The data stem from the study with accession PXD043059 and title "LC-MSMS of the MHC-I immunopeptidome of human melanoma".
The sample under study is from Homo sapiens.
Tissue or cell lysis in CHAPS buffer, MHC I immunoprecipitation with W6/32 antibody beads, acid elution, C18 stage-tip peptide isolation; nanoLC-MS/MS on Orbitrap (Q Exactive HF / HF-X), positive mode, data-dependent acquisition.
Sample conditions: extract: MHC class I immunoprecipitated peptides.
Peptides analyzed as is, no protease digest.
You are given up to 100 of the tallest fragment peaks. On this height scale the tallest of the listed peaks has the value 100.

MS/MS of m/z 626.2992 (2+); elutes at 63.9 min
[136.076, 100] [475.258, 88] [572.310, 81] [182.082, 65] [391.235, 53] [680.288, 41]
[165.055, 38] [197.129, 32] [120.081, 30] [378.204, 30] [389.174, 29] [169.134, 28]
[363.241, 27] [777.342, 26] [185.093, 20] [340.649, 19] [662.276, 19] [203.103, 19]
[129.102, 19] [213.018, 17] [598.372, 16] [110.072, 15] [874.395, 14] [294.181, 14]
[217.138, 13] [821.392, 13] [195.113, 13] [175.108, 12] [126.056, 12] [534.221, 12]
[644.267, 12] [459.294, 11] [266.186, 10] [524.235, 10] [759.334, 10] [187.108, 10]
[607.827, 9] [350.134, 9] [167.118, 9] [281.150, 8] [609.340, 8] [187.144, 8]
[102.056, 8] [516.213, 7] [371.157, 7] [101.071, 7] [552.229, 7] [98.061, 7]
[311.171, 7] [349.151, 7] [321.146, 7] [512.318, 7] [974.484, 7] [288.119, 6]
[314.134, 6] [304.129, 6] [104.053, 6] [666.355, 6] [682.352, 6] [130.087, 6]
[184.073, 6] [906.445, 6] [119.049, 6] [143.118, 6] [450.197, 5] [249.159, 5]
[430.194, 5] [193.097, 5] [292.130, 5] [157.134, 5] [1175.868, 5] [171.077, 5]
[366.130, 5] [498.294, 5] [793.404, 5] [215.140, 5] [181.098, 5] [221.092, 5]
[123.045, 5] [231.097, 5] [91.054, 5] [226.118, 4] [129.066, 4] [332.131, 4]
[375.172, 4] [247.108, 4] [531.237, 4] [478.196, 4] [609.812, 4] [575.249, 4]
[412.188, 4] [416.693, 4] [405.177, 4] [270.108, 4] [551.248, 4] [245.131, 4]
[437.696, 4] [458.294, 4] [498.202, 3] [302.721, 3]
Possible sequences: {"TTEGYQPPPVY": "99%"}
Theoretical neutral mass: 1250.5819 Da
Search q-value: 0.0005
Neutral mass: 1250.584 Da
Assignments:
m/z 101.071: imm(Q)
m/z 102.056: imm(E)
m/z 136.076: imm(Y)
m/z 167.118: internal-PP-CO
m/z 169.134: internal-PV-CO
m/z 175.108: a2
m/z 182.082: y1
m/z 185.093: b2-H2O
m/z 193.097: internal-GY-CO
m/z 195.113: internal-PP
m/z 197.129: internal-PV
m/z 203.103: b2
m/z 221.092: internal-GY
m/z 226.118: internal-QP
m/z 231.097: internal-TE
m/z 270.108: internal-TEG-H2O
m/z 281.150: y2
m/z 288.119: internal-TEG
m/z 292.130: internal-YQ
m/z 294.181: internal-PPV
m/z 314.134: b3-H2O
m/z 349.151: internal-GYQ
m/z 350.134: internal-EGY
m/z 371.157: b4-H2O
m/z 378.204: y3
m/z 391.235: internal-PPPV
m/z 475.258: y4
m/z 478.196: internal-EGYQ
m/z 524.235: a5
m/z 534.221: b5-H2O
m/z 552.229: b5
m/z 572.310: y5
m/z 662.276: b6-H2O
m/z 680.288: b6
m/z 759.334: b7-H2O
m/z 777.342: b7
m/z 874.395: b8